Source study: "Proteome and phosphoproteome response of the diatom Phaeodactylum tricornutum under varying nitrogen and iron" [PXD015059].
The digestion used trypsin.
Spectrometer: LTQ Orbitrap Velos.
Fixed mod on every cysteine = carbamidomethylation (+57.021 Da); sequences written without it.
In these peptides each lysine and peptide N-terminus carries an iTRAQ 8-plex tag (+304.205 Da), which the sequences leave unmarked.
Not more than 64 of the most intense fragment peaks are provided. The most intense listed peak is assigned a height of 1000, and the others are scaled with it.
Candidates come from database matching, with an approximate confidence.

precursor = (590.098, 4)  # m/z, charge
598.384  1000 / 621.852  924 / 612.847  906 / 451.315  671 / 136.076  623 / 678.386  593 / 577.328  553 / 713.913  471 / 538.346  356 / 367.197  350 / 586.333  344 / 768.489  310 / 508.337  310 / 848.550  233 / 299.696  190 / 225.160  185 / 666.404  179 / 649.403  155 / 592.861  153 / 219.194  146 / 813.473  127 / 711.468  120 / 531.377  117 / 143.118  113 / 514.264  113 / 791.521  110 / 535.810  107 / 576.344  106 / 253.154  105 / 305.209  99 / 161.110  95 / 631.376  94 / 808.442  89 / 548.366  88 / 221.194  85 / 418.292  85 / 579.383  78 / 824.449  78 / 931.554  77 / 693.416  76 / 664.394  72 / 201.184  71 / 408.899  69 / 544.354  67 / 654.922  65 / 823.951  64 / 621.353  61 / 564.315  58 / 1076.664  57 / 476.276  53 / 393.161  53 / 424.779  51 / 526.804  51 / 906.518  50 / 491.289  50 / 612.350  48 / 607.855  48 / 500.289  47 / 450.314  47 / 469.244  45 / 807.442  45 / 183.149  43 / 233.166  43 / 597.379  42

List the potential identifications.
1. LLHETTATALAYGIFK	firm

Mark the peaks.
y2 (598.384), b9 2+ (621.852), b9-H2O 2+ (612.847), y1 (451.315), Imm-Y (136.076), b10 2+ (678.386), b8-H2O 2+ (577.328), b11 2+ (713.913), b8 2+ (586.333), y4 (768.489), y2 2+ (299.696), y3 (711.468), b2 (531.377), b7 2+ (535.810), intact tag (305.209), b1 (418.292), b13 2+ isotope (824.449), y5 (931.554), b13 2+ (823.951), b7-H2O 2+ (526.804), b6-H2O 2+ (491.289), b6 2+ (500.289)